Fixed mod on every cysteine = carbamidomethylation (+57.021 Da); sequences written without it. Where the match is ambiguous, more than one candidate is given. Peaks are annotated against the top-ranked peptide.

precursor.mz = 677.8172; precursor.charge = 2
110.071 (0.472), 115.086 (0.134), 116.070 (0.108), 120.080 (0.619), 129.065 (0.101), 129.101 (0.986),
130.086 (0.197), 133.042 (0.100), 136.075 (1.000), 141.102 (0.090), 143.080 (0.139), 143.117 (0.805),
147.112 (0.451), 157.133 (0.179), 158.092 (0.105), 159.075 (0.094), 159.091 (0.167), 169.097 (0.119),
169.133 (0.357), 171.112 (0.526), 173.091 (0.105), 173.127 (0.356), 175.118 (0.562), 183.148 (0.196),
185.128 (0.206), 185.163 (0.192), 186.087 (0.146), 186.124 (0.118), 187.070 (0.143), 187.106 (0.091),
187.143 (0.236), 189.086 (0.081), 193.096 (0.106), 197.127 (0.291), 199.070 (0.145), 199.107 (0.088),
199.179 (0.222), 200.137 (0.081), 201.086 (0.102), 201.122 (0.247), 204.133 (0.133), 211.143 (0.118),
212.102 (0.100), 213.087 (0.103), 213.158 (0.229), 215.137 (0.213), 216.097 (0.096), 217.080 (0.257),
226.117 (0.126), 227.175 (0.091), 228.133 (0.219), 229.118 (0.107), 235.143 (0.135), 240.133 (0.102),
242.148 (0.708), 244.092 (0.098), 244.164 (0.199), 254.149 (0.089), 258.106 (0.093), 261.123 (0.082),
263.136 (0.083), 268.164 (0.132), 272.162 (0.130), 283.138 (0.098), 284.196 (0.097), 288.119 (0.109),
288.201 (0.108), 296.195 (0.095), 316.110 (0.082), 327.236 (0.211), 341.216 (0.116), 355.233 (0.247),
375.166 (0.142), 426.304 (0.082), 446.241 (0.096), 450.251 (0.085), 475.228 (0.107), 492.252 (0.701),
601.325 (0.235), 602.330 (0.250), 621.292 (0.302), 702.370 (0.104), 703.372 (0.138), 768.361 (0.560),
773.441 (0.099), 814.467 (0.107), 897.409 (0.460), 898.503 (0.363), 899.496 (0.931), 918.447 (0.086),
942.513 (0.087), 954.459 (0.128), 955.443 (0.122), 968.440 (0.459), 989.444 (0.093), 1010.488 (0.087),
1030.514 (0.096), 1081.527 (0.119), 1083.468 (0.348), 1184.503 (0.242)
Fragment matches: 175.118: y1+ +R | 492.252: y4+ +PYG | 621.292: y5+ +E | 768.361: y6+ +F | 897.409: y7+ +E | 968.440: y8+ +A | 1083.468: y9+ +D | 1184.503: y10+ +T | 171.112: b2+ +GL | 272.162: b3+ +T | 158.092: y1-NH3+ | 475.228: y4-NH3+ | 254.149: b3-H2O+ | 143.117: a2+ | 244.164: a3+ | 288.119: TDA internal | 316.110: DAE internal | 120.080: immonium F | 136.075: immonium Y
Top hit: GLTDAEFEPYGR
Match confidence: almost certain, 99%
Could also be: none close
Modified residues: none
Elemental formula: C60H87N15O21
Intensity explained: 34%
Neutral mass: 1353.620 Da
Specificity: one end was not made by the enzyme
Stretches of unproven order: G1-L2, P9-G11

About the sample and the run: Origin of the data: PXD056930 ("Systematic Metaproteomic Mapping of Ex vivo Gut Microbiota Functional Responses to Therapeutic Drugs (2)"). Conditions of this sample: organism: human gut metagenome; material: feces (ex vivo cultured gut microbiota). The proteins were cleaved with trypsin. Spectra were acquired by HCD fragmentation; the instrument was Orbitrap Exploris 480.